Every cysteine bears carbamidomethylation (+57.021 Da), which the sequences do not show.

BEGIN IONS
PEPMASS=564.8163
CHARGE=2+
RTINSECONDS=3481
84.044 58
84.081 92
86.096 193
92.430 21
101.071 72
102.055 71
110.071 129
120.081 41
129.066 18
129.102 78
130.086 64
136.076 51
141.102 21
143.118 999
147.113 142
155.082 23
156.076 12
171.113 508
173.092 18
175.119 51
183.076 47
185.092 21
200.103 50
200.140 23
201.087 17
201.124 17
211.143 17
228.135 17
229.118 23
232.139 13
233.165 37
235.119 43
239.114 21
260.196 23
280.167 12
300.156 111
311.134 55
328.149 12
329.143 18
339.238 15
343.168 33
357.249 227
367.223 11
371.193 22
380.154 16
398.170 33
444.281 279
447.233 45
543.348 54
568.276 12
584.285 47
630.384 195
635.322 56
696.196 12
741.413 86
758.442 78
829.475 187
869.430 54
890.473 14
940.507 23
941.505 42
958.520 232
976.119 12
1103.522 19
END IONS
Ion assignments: 147.113 = y1, 260.196 = y2, 357.249 = y3, 444.281 = y4, 543.348 = y5, 630.384 = y6, 758.442 = y7, 829.475 = y8, 958.520 = y9, 171.113 = b2, 300.156 = b3, 371.193 = b4, 869.430 = b9, 129.102 = y1-H2O, 130.086 = y1-NH3, 339.238 = y3-H2O, 741.413 = y7-NH3, 940.507 = y9-H2O, 941.505 = y9-NH3, 568.276 = b6-H2O, 143.118 = a2, 173.092 = EA-CO internal, 183.076 = EA-H2O internal, 185.092 = SP internal, 200.103 = AQ internal, 201.087 = EA internal, 201.124 = VE-CO internal, 211.143 = PL internal, 229.118 = VE internal, 311.134 = EAQ-H2O internal, 329.143 = EAQ internal, 84.044 = immonium E-H2O, 84.081 = immonium K-NH3, 86.096 = immonium L/I, 101.071 = immonium Q, 102.055 = immonium E
Putative IDs:
1) AVEAQSVSPLK 0.99
Molecular formula: C49H85N13O17; Precursor error: -0.5 ppm; Intensity explained: 83%; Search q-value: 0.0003; Order taken from the database: A1-V2

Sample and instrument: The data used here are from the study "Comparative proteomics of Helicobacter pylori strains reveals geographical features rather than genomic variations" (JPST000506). Sample details: organism: Helicobacter pylori. Peptides were generated by digestion with trypsin.